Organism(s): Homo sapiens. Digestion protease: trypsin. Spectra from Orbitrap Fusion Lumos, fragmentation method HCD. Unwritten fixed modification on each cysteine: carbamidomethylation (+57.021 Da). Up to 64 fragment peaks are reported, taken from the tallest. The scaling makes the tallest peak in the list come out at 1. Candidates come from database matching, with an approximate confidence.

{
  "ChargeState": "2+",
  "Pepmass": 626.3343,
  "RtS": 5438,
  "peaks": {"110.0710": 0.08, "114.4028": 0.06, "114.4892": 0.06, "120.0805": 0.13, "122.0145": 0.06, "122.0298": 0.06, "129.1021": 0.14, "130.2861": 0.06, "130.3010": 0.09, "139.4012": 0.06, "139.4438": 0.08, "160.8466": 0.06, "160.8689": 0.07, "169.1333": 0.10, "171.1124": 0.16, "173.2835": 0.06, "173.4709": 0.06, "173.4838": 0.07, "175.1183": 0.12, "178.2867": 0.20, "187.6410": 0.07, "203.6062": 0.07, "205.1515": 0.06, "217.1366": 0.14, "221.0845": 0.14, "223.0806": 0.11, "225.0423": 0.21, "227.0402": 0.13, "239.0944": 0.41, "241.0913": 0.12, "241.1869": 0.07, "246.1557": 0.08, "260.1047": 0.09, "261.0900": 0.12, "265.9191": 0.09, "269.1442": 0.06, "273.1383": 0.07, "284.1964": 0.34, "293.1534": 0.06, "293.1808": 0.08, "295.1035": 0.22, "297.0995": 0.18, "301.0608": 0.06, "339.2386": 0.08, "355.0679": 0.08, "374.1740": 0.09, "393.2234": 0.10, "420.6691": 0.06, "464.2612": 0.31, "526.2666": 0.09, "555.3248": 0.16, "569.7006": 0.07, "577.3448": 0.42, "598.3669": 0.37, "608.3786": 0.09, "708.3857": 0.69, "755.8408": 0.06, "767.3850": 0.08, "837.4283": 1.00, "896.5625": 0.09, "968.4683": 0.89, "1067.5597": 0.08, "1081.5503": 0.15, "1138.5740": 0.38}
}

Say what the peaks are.
imm. F at 120.0805 | b2 at 171.1124 | y1 at 175.1183 | y2 at 246.1557 | int(ME) at 261.0900 | b3 at 284.1964 | int(LME) at 374.1740 | y3 at 393.2234 | y4 at 464.2612 | b5-H2O at 526.2666 | y5 at 577.3448 | y6 at 708.3857 | y7 at 837.4283 | y8 at 968.4683 | y9 at 1081.5503 | y10 at 1138.5740

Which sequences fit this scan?
1) LGLMEMIAFAR, probability 99%

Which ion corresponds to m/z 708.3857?
It is y6 at m/z 708.3857: the last 6 residues (MIAFAR), charge 1+.